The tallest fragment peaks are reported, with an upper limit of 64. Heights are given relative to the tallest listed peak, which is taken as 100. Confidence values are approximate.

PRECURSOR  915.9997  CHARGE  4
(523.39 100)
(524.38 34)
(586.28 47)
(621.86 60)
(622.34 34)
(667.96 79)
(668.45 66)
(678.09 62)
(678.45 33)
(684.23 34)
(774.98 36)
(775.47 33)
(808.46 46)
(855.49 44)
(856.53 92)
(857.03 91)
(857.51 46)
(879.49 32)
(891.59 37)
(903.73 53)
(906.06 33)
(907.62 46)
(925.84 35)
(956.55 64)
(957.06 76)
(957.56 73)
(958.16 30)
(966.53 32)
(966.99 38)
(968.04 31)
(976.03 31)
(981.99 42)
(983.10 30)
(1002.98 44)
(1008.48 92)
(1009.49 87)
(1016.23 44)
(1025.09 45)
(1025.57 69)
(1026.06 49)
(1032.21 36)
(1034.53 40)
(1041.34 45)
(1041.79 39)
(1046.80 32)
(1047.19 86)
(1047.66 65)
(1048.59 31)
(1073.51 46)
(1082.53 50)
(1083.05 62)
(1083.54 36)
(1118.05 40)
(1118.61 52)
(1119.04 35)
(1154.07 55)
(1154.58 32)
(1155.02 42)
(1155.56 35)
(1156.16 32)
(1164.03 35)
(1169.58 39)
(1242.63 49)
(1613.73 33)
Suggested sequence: [TMT6plex]-TISGGYAEYALAADHTVYTLPEK[TMT6plex]LDFK[TMT6plex], 0.99
Intensity explained: 21%; Cleavages seen: 11 of 26; Protein: Zeta-crystallin (CRYZ, O97764); Protein positions: 98-124; Species: Bos taurus; Precursor neutral mass: 3659.970 Da; Residues whose order the peaks leave open: T1-Y6, Y9-A10, H15-T16, V17-L20, P21-D25, F26-K27
Fragment annotation: y2 = 523.39 | y2+i = 524.38 | b6 = 808.46 | b7 = 879.49 | b16(2+) = 925.84 | b8 = 1008.48 | y13(2+) = 1025.09 | y14(2+) = 1083.05 | y15(2+) = 1118.61 | y16(2+) = 1154.07 | b20(2+) = 1164.03 | b10 = 1242.63

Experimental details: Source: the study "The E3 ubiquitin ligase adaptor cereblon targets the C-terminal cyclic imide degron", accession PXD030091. Species in the dataset: Homo sapiens and Bos taurus. The proteins had been digested by trypsin. Acquisition details: instrument Orbitrap Fusion Lumos, fragmentation CID. The fragment scans are low resolution (about ±0.5 m/z).